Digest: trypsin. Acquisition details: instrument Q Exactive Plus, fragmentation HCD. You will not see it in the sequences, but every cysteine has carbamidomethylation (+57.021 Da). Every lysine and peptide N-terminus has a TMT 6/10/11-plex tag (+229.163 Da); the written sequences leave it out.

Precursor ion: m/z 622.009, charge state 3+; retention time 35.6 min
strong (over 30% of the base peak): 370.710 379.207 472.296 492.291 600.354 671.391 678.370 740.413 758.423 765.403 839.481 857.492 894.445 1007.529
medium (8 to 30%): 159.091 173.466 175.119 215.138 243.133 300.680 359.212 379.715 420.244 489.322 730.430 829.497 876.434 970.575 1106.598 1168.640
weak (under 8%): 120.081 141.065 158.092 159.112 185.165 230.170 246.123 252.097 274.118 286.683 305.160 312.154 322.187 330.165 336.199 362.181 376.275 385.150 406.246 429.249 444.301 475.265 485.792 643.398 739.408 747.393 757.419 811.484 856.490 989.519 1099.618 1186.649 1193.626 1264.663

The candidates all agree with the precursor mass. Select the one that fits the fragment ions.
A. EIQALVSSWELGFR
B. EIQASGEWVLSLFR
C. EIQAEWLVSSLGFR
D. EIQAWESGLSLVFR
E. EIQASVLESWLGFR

Selected: E, EIQASVLESWLGFR. The counts of b and y ions that match are 12 for A, 10 for B, 11 for C, 8 for D and 20 for E.

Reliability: 99%
Explained peaks:
m/z 175.119: y1 +R
m/z 322.187: y2 +F
m/z 379.207: y3 +G
m/z 492.291: y4 +L
m/z 678.370: y5 +W
m/z 765.403: y6 +S
m/z 894.445: y7 +E
m/z 1007.529: y8 +L
m/z 1106.598: y9 +V
m/z 1193.626: y10 +S
m/z 1264.663: y11 +A
m/z 359.212: b1 +E
m/z 472.296: b2 +I
m/z 600.354: b3 +Q
m/z 671.391: b4 +A
m/z 758.423: b5 +S
m/z 857.492: b6 +V
m/z 970.575: b7 +L
m/z 1099.618: b8 +E
m/z 1186.649: b9 +S
m/z 158.092: y1-NH3
m/z 305.160: y2-NH3
m/z 362.181: y3-NH3
m/z 475.265: y4-NH3
m/z 747.393: y6-H2O
m/z 876.434: y7-H2O
m/z 989.519: y8-H2O
m/z 740.413: b5-H2O
m/z 839.481: b6-H2O
m/z 1168.640: b9-H2O
m/z 444.301: a2
m/z 643.398: a4
m/z 730.430: a5
m/z 829.497: a6
m/z 215.138: internal LE-CO
m/z 243.133: internal LE
m/z 246.123: internal SW-CO
m/z 274.118: internal SW
m/z 312.154: internal LES-H2O
m/z 330.165: internal LES
m/z 120.081: imm(F)
m/z 159.091: imm(W)
m/z 230.170: intact tag